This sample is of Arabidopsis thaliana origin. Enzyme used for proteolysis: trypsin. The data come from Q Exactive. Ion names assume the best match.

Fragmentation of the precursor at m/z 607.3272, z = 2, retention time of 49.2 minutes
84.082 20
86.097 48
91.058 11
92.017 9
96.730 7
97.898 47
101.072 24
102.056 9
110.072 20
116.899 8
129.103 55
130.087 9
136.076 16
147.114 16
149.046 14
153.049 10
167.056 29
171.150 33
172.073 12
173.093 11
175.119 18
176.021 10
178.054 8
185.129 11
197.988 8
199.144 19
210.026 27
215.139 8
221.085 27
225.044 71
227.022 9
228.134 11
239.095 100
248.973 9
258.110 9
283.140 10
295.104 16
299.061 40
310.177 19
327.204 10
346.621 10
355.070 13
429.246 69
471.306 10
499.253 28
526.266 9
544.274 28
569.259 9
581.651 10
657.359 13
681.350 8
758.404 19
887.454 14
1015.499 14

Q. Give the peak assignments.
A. [(147.11, "y1 +K"), (429.25, "y4 +PNA"), (544.27, "y5 +D"), (657.36, "y6 +I"), (758.40, "y7 +T"), (887.45, "y8 +E"), (1015.50, "y9 +Q"), (199.14, "b2 +VV"), (327.20, "b3 +Q"), (129.10, "y1-H2O"), (130.09, "y1-NH3"), (526.27, "y5-H2O"), (499.25, "y9-H2O²⁺"), (310.18, "b3-NH3"), (171.15, "a2"), (283.14, "int PNA"), (84.08, "immonium K-NH3"), (86.10, "immonium L/I"), (101.07, "immonium Q"), (102.06, "immonium E")]

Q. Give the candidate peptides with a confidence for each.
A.
  VVQETIDPNAK [confident, 99%]

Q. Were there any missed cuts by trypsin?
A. No, none.

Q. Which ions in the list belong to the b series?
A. b2 and b3.

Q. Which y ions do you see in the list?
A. y1, y4, y5, y6, y7, y8 and y9.

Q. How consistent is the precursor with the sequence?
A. Since the calculated m/z is 607.3248, the error works out to +4.0 ppm.